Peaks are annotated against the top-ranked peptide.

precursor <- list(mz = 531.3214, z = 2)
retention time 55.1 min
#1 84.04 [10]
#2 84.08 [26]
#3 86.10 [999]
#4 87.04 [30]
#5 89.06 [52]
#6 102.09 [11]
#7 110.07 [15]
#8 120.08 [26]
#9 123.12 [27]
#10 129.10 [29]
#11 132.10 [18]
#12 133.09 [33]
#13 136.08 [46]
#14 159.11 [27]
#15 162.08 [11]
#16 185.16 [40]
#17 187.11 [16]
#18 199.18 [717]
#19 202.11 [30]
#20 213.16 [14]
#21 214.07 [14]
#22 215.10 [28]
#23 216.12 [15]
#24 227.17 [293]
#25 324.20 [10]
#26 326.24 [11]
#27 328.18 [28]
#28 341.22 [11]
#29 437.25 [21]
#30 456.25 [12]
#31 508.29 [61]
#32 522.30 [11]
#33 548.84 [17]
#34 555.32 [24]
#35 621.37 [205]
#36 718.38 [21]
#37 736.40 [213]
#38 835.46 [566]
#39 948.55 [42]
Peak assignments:
437.25	y3
508.29	y4
621.37	y5
736.40	y6
835.46	y7
948.55	y8
227.17	b2
326.24	b3
718.38	y6-H2O
199.18	a2
185.16	internal IV-CO
187.11	internal VD-CO
213.16	internal IV
215.10	internal VD
328.18	internal IVD
456.25	internal DLAR
86.10	imm(L/I)
136.08	imm(Y)
Ranked matches: {"IIVDLARYV": 0.99}
Modifications: none
Formula: C50H84N12O13
Monoisotopic mass: 1060.6281 Da
Mass error: +0.2 ppm
Explained intensity: 88%
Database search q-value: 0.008
Species: Homo sapiens
Precursor neutral mass: 1060.628 Da
Residues the ladder does not order: R7-V9

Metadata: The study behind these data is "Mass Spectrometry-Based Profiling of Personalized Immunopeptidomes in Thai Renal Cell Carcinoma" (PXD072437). The sample was prepared from Homo sapiens. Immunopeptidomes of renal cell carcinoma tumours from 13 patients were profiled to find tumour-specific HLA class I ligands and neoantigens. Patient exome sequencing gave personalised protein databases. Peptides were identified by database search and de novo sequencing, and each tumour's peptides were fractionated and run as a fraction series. Sample details: material: kidney tumour tissue; clinical group: renal cell carcinoma; extract: HLA class I immunopeptides (W6/32 immunoprecipitation); fraction: 8. The experiment did not involve protease digestion of the sample. The instrument was Q Exactive HF.